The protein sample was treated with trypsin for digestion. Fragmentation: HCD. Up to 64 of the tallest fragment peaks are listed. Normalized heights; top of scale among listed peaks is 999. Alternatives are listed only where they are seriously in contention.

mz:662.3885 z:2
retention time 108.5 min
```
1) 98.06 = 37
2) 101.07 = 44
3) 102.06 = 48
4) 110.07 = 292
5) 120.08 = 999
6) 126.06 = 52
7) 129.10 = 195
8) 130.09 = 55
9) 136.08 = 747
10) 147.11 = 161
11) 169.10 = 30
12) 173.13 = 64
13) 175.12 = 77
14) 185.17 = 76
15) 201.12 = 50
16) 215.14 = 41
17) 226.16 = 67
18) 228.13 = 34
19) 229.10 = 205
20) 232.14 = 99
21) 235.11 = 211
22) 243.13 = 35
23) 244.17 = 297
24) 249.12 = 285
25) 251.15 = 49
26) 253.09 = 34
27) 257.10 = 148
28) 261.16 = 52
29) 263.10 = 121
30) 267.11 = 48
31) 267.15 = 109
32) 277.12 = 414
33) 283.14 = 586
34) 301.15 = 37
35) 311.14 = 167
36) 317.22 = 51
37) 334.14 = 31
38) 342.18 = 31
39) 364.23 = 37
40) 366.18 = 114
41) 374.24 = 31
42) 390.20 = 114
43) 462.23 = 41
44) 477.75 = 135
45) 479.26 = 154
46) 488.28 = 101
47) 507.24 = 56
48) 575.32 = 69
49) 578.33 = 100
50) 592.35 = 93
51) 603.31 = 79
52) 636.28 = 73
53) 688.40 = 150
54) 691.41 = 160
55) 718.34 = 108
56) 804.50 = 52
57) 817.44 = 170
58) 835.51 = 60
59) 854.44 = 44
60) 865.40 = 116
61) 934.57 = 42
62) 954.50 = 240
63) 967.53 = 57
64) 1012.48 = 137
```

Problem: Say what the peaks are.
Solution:
147.11 → y1 +K
244.17 → y2 +P
835.51 → y7
934.57 → y8 +V
277.12 → b2 +FE
390.20 → b3 +L
854.44 → b7
967.53 → b8 +L
129.10 → y1-H2O
130.09 → y1-NH3
226.16 → y2-H2O
249.12 → a2
364.23 → HLI internal
366.18 → IDH internal
479.26 → IDHL internal
102.06 → imm. E
110.07 → imm. H
120.08 → imm. F

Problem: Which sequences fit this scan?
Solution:
1) FELVIDHLIPK (prob. 99%)

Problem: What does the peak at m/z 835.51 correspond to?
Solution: The peak at m/z 835.51 is y7: the last 7 residues (IDHLIPK), charge 1+.

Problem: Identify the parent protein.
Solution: HEAT repeat-containing protein 1 (Heatr1, G3X9B1), residues 952 to 962.

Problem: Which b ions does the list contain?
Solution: b2, b3, b7 and b8.

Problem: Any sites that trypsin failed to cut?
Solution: The peptide contains none.